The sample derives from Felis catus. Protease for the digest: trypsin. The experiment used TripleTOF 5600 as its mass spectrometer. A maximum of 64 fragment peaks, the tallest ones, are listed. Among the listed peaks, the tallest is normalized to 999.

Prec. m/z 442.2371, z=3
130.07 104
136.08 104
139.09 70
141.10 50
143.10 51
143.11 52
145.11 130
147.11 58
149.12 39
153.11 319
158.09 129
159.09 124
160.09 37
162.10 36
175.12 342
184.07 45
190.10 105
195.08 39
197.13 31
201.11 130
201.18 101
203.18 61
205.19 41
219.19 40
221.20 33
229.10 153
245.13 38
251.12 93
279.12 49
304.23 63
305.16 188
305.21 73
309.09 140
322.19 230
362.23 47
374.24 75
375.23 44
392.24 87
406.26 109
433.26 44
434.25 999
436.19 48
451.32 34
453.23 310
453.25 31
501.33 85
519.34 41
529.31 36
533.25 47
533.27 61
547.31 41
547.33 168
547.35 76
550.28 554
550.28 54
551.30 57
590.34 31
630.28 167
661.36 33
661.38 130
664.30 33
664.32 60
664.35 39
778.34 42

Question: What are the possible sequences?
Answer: (+304.21)-EINNPMFR
Estimated probability: 99%

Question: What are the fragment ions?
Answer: 175.12 (y1 +R), 322.19 (y2 +F), 453.23 (y3 +M), 550.28 (y4 +P), 664.32 (y5 +N), 434.25 (b1 +(+304.21)-E), 661.38 (b3 +IN), 158.09 (y1-NH3), 305.16 (y2-NH3), 533.25 (y4-NH3), 406.26 (a1), 519.34 (a2), 229.10 (internal PM), 305.21 (whole tag)

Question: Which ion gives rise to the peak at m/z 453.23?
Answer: Assignment for m/z 453.23: y3, i.e. the last 3 residues (MFR), charge 1+.

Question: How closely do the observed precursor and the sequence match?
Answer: Computed m/z 442.2377, giving -1.3 ppm error.

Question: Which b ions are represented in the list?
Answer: b1 and b3.

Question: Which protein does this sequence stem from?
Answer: U2 snRNP associated SURP domain containing (U2SURP, A0ABI7XU80), residues 453 to 460.